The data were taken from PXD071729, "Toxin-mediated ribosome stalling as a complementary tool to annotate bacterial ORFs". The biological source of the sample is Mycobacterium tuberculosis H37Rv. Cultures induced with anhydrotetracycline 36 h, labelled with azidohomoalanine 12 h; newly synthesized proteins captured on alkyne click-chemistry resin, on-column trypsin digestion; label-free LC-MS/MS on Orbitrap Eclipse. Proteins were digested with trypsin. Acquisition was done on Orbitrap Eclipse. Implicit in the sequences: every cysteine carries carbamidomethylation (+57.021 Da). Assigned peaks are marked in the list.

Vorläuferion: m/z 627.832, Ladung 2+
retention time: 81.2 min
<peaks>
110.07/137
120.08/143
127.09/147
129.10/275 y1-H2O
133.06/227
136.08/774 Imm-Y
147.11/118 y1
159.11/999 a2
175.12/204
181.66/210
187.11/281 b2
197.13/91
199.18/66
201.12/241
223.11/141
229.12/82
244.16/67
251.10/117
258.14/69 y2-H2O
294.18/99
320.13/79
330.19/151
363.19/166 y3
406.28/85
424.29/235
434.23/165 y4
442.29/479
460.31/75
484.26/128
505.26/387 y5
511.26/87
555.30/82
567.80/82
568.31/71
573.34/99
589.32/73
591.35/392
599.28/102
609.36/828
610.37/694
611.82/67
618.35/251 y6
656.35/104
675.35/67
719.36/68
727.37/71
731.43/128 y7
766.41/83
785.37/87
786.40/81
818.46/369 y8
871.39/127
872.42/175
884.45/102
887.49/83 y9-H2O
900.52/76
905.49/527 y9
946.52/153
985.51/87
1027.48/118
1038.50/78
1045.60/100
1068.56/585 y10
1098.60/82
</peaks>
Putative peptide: SVYSSLIAASEK (confidence 99%)
Intensity explained: 41% | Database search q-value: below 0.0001 | Taxon: Mycobacterium tuberculosis | Residues the ladder does not order: S1-V2, S10-E11